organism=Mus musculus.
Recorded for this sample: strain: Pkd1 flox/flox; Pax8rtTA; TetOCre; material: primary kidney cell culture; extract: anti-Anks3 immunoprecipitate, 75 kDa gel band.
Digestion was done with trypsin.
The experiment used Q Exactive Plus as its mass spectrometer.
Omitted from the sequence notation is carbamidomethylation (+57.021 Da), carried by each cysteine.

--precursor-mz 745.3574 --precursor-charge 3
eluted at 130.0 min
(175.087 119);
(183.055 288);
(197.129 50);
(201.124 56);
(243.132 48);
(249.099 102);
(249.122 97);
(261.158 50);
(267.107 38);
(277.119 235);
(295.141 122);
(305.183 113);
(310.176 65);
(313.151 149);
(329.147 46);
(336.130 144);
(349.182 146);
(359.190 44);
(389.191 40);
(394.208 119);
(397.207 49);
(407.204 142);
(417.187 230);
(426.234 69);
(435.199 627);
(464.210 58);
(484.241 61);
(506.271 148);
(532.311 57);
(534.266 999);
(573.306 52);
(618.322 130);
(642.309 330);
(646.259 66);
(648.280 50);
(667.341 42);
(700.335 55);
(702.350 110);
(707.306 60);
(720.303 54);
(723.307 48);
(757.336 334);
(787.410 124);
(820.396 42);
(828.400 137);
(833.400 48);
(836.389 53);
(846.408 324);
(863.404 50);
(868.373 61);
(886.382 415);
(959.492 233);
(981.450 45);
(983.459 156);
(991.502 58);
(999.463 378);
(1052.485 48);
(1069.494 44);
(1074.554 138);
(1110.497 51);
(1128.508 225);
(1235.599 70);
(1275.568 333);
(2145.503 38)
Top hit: [Gln->pyro-Glu]-QHSVVPSQIFELEDGTSSYK [confident]
PTMs: cyclisation to pyroglutamate on the N-terminus | Calculated monoisotopic mass: 2233.0539 Da | Share of listed intensity explained: 73% | Bond coverage: 14 of 19 | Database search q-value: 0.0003 | Protein's organism: Mus musculus
Peak labels: [(197.129, "int. VP"), (243.132, "int. EL"), (249.099, "b(2)"), (249.122, "int. FE-CO"), (261.158, "int. IF"), (277.119, "int. FE"), (295.141, "int. PSQ-H2O"), (310.176, "y(2)"), (313.151, "int. PSQ"), (336.130, "b(3)"), (397.207, "y(3)"), (407.204, "a(4)"), (417.187, "b(4)-H2O"), (426.234, "int. PSQI"), (435.199, "b(4)"), (484.241, "y(4)"), (506.271, "a(5)"), (534.266, "b(5)"), (573.306, "int. PSQIF"), (642.309, "y(6)"), (700.335, "b(7)-H2O"), (702.350, "int. PSQIFE"), (757.336, "y(7)"), (828.400, "b(8)-H2O"), (846.408, "b(8)"), (868.373, "y(8)-H2O"), (886.382, "y(8)"), (959.492, "b(9)"), (981.450, "y(9)-H2O"), (999.463, "y(9)"), (1110.497, "y(10)-H2O"), (1128.508, "y(10)"), (1235.599, "b(11)"), (1275.568, "y(11)")]